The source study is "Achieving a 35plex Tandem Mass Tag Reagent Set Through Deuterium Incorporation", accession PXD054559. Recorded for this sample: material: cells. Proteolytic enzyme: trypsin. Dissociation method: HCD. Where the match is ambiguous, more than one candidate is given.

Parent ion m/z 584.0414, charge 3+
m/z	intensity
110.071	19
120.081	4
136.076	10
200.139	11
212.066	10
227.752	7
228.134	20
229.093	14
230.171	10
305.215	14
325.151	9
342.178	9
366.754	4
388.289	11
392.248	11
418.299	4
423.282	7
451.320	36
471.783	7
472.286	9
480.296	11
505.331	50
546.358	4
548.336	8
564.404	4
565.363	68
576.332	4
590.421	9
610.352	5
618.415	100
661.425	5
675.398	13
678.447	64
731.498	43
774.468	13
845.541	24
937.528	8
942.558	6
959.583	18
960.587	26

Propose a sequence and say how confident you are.
(tmtpro)-SLILNNIINK(tmtpro)
Confidence in the match: 99%

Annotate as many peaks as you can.
451.32 y1; 565.36 y2; 678.45 y3; 392.25 b1; 505.33 b2; 618.42 b3; 731.50 b4; 845.54 b5; 959.58 b6; 548.34 y2-NH3; 661.43 y3-NH3; 942.56 b6-NH3; 590.42 a3; 200.14 int(LN-CO); 228.13 int(LN); 229.09 int(NN); 342.18 int(LNN); 305.22 intact tag

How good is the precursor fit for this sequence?
The theoretical m/z is 584.0409, which gives an error of +0.8 ppm.

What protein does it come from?
Kinetochore-associated protein 1 (KNTC1, P50748), residues 2126 to 2135.